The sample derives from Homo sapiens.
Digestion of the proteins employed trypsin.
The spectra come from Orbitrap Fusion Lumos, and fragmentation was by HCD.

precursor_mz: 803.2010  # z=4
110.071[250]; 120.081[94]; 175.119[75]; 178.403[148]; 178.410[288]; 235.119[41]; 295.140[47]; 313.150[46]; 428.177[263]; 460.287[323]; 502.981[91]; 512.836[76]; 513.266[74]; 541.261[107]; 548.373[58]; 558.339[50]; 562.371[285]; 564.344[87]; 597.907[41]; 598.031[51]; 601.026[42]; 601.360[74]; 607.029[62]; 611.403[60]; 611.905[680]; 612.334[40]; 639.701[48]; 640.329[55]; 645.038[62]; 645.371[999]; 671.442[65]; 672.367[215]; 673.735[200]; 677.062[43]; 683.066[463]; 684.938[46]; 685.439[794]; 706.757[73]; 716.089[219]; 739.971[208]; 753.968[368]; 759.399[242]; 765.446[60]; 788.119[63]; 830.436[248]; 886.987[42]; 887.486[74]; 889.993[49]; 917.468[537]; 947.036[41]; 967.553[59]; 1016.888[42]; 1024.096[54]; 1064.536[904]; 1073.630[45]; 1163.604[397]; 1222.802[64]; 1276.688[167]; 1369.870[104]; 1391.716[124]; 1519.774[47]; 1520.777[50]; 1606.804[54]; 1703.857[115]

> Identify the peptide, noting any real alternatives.
[+304.2071]-K[+304.2071]VTSVVFHPSQDLVFSASPDATIR, confident, 99%

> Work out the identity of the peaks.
{"645.371": "b12+++", "1064.536": "y10", "685.439": "b7++", "611.905": "b6++", "917.468": "y9", "683.066": "b13+++", "1163.604": "y11", "753.968": "b8++", "460.287": "y4", "562.371": "b5++", "428.177": "PSQD internal", "110.071": "immonium H", "830.436": "y8", "759.399": "y7", "716.089": "b14+++", "672.367": "y6", "1276.688": "y12", "1391.716": "y13", "1703.857": "y16", "541.261": "PSQDL internal", "1369.870": "b7", "120.081": "immonium F", "502.981": "b8+++", "564.344": "b10+++", "512.836": "b4++", "175.119": "y1", "1222.802": "b6", "607.029": "b11+++", "967.553": "b12++", "640.329": "PSQDLV internal", "1024.096": "b13++", "1606.804": "y15", "1520.777": "y14 isotope", "295.140": "PSQ-H2O internal", "1519.774": "y14", "313.150": "PSQ internal", "1073.630": "b14++", "235.119": "HP internal"}

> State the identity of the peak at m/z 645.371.
mz=645.371; ion=b12+++; description=the first 12 residues (KVTSVVFHPSQD), charge 3+

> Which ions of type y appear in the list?
y1, y4, y6, y7, y8, y9, y10, y11, y12, y13, y14, y15 and y16.

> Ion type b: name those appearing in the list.
b4, b5, b6, b7, b8, b10, b11, b12, b13 and b14.

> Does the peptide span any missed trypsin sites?
1 altogether: after K1.